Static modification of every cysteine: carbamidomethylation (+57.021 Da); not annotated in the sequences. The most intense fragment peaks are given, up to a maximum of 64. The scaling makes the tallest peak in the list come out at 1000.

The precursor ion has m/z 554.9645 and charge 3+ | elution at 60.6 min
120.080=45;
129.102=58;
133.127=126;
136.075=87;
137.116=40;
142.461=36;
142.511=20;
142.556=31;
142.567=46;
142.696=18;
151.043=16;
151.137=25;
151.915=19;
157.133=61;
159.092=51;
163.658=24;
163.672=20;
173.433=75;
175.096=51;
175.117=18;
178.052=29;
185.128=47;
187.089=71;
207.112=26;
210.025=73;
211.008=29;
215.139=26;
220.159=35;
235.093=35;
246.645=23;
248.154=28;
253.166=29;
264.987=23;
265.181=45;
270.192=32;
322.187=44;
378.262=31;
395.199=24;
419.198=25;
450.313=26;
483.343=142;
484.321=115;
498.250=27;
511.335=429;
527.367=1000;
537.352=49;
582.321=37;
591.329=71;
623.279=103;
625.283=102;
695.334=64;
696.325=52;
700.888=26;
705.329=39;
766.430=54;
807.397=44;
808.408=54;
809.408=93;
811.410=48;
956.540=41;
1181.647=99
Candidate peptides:
  MMSK(+4)PQTSGAYVLNK(+4) | 85%
Modified residues: a SILAC label on K4 and a SILAC label on K15 | Elemental formula: C71H111[2H]8N19O22S2 | Calculated monoisotopic mass: 1661.8721 Da | Mass error: -0.2 ppm | Matched intensity: 17% | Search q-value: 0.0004 | Protein's organism: Homo sapiens | Residues whose order the peaks leave open: M2-K4, P5-Q6, S8-V12
Peak assignments: 151.14 [y1], 265.18 [y2], 378.26 [y3], 956.54 [y9], 1181.65 [y11], 591.33 [y11++], 766.43 [y14++], 808.41 [b7], 133.13 [y1-H2O], 248.15 [y2-NH3], 582.32 [y11-H2O++], 235.09 [a2], 136.08 [imm. Y]

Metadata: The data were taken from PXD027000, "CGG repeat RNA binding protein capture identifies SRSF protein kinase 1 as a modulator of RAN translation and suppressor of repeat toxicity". Organism(s): Homo sapiens. Recorded for this sample: strain: HEK293T; material: cells; extract: FLAG pull-down of PP7-tagged RNA. Enzyme used for proteolysis: trypsin. Instrument = Orbitrap Fusion; fragmentation = HCD.